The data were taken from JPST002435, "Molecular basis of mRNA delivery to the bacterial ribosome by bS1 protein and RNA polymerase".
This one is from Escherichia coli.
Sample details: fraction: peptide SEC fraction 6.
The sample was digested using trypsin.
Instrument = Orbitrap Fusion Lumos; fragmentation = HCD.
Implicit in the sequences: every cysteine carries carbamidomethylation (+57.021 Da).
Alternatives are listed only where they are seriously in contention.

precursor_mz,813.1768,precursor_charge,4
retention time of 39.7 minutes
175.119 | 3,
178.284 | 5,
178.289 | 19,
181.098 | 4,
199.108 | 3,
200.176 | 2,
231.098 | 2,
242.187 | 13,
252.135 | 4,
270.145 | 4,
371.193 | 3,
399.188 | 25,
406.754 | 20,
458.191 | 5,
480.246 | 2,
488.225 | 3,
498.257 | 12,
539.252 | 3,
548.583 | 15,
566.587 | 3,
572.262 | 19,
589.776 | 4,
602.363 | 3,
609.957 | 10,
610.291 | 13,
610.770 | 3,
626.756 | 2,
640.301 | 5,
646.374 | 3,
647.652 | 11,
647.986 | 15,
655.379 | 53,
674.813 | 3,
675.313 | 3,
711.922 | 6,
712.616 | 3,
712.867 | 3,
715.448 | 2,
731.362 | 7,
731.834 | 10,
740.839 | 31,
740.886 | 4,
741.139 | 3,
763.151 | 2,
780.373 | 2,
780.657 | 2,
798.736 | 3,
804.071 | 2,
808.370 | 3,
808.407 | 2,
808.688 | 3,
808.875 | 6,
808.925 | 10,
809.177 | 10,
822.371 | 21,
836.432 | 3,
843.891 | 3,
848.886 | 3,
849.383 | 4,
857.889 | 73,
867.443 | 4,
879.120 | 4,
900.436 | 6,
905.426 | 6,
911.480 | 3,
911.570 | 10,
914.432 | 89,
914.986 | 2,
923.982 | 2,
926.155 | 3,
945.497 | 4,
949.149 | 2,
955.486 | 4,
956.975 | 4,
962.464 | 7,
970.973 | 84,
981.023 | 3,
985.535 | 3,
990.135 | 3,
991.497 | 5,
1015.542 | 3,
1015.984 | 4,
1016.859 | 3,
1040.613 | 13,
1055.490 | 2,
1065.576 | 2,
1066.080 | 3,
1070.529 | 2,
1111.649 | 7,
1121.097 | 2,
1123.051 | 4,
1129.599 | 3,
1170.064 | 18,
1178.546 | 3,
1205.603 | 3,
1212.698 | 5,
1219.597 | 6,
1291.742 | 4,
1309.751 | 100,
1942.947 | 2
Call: HTRPLEEEADTSNYALIPTAEVPLTNLVR
Conf.: high, 99%
Chemical formula: C142H229N39O48; Calculated monoisotopic mass: 3248.6677 Da; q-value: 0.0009; Neutral mass: 3248.678 Da; Peptide ends: one end was not made by the enzyme
Assignments:
- 175.12: y1
- 602.36: y5
- 715.45: y6
- 406.75: y7^2+
- 911.57: y8
- 1040.61: y9
- 1111.65: y10
- 1212.70: y11
- 1309.75: y12
- 655.38: y12^2+
- 711.92: y13^2+
- 1129.60: y21^2+
- 1178.55: b10
- 589.78: b10^2+
- 640.30: b11^2+
- 740.84: b13^2+
- 822.37: b14^2+
- 548.58: b14^3+
- 857.89: b15^2+
- 572.26: b15^3+
- 914.43: b16^2+
- 609.96: b16^3+
- 970.97: b17^2+
- 647.65: b17^3+
- 1170.06: b21^2+
- 780.37: b21^3+
- 1219.60: b22^2+
- 1291.74: y12-H2O
- 646.37: y12-H2O^2+
- 1121.10: y21-NH3^2+
- 674.81: b12-H2O^2+
- 731.83: b13-H2O^2+
- 848.89: b15-H2O^2+
- 849.38: b15-NH3^2+
- 905.43: b16-H2O^2+
- 962.46: b17-NH3^2+
- 808.93: precursor-NH3^4+
- 181.10: int. PT-H2O
- 199.11: int. PT
- 252.14: int. PTA-H2O
- 270.15: int. PTA
- 399.19: int. PTAE
- 498.26: int. PTAEV
- 610.29: b16^3+ iso1
- 647.99: b17^3+ iso1
- 675.31: b12-H2O^2+ iso1
- 809.18: precursor-NH3^4+ iso1